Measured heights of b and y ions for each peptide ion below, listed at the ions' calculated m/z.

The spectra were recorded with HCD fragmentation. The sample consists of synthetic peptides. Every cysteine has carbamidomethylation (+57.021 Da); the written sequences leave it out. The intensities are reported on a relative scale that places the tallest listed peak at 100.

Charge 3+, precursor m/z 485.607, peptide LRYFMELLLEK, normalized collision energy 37
147.1128 55 y(1)
217.1315 46 b(3)(2+)
270.1924 35 b(2)
276.1554 64 y(2)
389.2395 72 y(3)
433.2558 33 b(3)
502.3235 58 y(4)
580.3242 100 b(4)
615.4076 39 y(5)
711.3647 53 b(5)
744.4502 23 y(6)
840.4073 81 b(6)

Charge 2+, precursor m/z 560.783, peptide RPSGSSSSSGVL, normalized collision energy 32
132.1019 10 y(1)
231.1703 4 y(2)
254.1611 1 b(2)
330.1590 1 b(7)(2+)
445.7018 5 b(10)(2+)
485.2467 1 b(5)
495.2360 3 b(11)(2+)
572.2787 3 b(6)
659.3107 6 b(7)
746.3428 6 b(8)
833.3748 9 b(9)
890.3962 100 b(10)
989.4647 19 b(11)

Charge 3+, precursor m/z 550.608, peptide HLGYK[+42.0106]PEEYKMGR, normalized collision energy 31
175.1190 8 y(1)
232.1404 4 y(2)
246.1416 3 y(4)(2+)
251.1503 36 b(2)
321.1739 4 b(5)(2+)
327.6732 9 y(5)(2+)
363.1809 15 y(3)
491.2759 14 y(4)
505.2422 31 y(8)(2+)
590.2950 21 y(9)(2+)
641.3406 34 b(5)
654.3392 25 y(5)
671.8267 3 y(10)(2+)
700.3373 33 y(11)(2+)
756.8794 15 y(12)(2+)
783.3818 19 y(6)
867.4359 3 b(7)
912.4244 11 y(7)
1009.4772 100 y(8)

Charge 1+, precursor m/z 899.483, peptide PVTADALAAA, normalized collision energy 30
197.1284 40 b(2)
298.1761 48 b(3)
369.2133 35 b(4)
484.2402 90 b(5)
555.2773 100 b(6)
668.3614 49 b(7)
739.3985 42 b(8)
810.4356 16 b(9)

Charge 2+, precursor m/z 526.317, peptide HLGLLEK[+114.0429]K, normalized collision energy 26
147.1128 7 y(1)
251.1503 70 b(2)
308.1717 3 b(3)
389.2507 21 y(2)
421.2558 8 b(4)
453.2638 3 b(7)(2+)
457.7871 3 y(7)(2+)
518.2933 7 y(3)
534.3398 5 b(5)
631.3774 10 y(4)
663.3824 13 b(6)
744.4614 7 y(5)
801.4828 100 y(6)
905.5203 10 b(7)
914.5670 31 y(7)

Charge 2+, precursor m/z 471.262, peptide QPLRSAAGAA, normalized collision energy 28
161.0921 100 y(2)
218.1135 68 y(3)
289.1506 32 y(4)
407.2325 16 y(9)(2+)
426.7379 37 b(9)(2+)
447.2198 11 y(6)
603.3209 21 y(7)
653.3729 11 b(6)
716.4050 37 y(8)
724.4100 16 b(7)
781.4315 16 b(8)
813.4577 11 y(9)
852.4686 11 b(9)

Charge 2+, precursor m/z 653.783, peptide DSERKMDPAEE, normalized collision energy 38
148.0604 27 y(1)
203.0663 4 b(2)
277.1030 7 y(2)
348.1401 3 y(3)
374.1763 5 b(6)(2+)
431.6898 30 b(7)(2+)
445.1929 28 y(4)
480.2162 13 b(8)(2+)
488.2100 12 b(4)
515.7347 20 b(9)(2+)
580.2560 9 b(10)(2+)
616.3049 11 b(5)
747.3454 23 b(6)
862.3723 100 b(7)
959.4251 2 b(8)
1030.4623 8 b(9)
1159.5048 2 b(10)

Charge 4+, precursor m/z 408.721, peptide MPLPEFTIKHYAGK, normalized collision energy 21
147.1128 2 y(1)
204.1343 3 y(2)
219.6210 3 y(4)(2+)
229.1005 2 b(2)
275.1714 3 y(3)
288.1505 3 y(5)(2+)
342.1846 5 b(3)
352.1979 2 y(6)(2+)
355.5344 8 y(9)(3+)
430.8995 24 y(11)(3+)
438.2347 2 y(4)
439.2374 4 b(4)
459.2638 13 y(8)(2+)
468.5942 10 y(12)(3+)
500.9452 66 y(13)(3+)
532.7980 10 y(9)(2+)
568.2800 7 b(5)
575.2936 4 y(5)
597.3193 4 y(10)(2+)
597.8206 3 b(10)(2+)
645.8457 100 y(11)(2+)
702.3877 10 y(12)(2+)
703.3886 6 y(6)
1064.5887 2 y(9)

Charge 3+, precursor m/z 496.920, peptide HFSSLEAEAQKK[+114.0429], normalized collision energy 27
261.1557 10 y(1)
285.1346 21 b(2)
286.6450 2 b(5)(2+)
294.6768 7 y(4)(2+)
351.1663 16 b(6)(2+)
359.1981 3 y(5)(2+)
372.1666 4 b(3)
386.6848 13 b(7)(2+)
389.2507 20 y(2)
394.7167 12 y(6)(2+)
451.2061 9 b(8)(2+)
459.1987 21 b(4)
459.2380 12 y(7)(2+)
486.7247 3 b(9)(2+)
517.3093 21 y(3)
572.2827 61 b(5)
588.3464 74 y(4)
701.3253 100 b(6)
717.3890 40 y(5)
772.3624 52 b(7)
788.4261 33 y(6)
901.4050 17 b(8)
917.4687 4 y(7)
972.4421 4 b(9)
1100.5007 2 b(10)

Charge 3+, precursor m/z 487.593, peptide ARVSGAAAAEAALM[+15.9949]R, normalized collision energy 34
175.1190 14 y(1)
218.1228 3 y(3)(2+)
228.1455 2 b(2)
253.6414 5 y(4)(2+)
271.6559 3 b(6)(2+)
289.1600 2 y(5)(2+)
307.1745 11 b(7)(2+)
322.1544 16 y(2)
342.6930 19 b(8)(2+)
378.2116 9 b(9)(2+)
435.2384 28 y(3)
442.7329 4 b(10)(2+)
471.2674 4 b(5)
478.2514 1 b(11)(2+)
506.2755 40 y(4)
542.3045 35 b(6)
577.3126 51 y(5)
613.3416 100 b(7)
684.3787 85 b(8)
706.3552 27 y(6)
755.4158 34 b(9)
777.3923 12 y(7)
848.4294 2 y(8)
884.4584 13 b(10)
955.4955 1 b(11)
1026.5327 1 b(12)